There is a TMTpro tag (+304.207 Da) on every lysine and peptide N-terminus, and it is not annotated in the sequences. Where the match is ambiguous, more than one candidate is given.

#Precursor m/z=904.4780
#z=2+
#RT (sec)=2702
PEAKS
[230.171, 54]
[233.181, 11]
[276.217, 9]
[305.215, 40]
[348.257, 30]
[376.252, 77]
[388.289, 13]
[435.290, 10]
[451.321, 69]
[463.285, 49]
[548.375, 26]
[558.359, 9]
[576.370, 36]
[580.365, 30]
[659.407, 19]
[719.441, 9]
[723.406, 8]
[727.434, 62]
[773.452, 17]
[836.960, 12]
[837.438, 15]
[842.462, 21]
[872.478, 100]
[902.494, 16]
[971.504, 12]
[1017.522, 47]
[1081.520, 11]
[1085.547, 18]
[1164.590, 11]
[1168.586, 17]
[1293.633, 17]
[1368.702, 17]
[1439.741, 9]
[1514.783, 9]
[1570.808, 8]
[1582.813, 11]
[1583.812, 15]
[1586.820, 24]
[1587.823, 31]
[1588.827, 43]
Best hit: ASLM[+15.9949]NEDFEK
Confidence: 99%
Also possible: none in contention
Modifications: oxidation on M4
Molecular formula: C66[13C]14H128N14[15N]4O26S
Monoisotopic mass: 1806.9319 Da
Precursor mass error: +5.3 ppm
Share of listed intensity explained: 74%
Backbone bonds with an ion: 9 of 9
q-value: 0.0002
Protein's organism: Mus musculus
Stretches of unproven order: none
Explained peaks: 305.215 intact tag | 348.257 a1+ | 376.252 b1+ | 435.290 a2+ | 451.321 y1+ | 463.285 b2+ | 548.375 a3+ | 558.359 b3-H2O+ | 576.370 b3+ | 580.365 y2+ | 659.407 b4-CH4SO+ | 723.406 b4+ | 727.434 y3+ | 773.452 b5-CH4SO+ | 842.462 y4+ | 872.478 parent-CH4SO++ | 902.494 b6-CH4SO+ | 971.504 y5+ | 1017.522 b7-CH4SO+ | 1081.520 b7+ | 1085.547 y6+ | 1164.590 b8-CH4SO+ | 1168.586 y7-CH4SO+ | 1293.633 b9-CH4SO+ | 1368.702 y9-CH4SO+

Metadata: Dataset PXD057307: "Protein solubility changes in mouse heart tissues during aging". The origin of the sample is Mus musculus. Experimental condition: material: heart tissue; fraction: 31. Cleavage enzyme: trypsin. Acquisition: HCD on Q Exactive HF.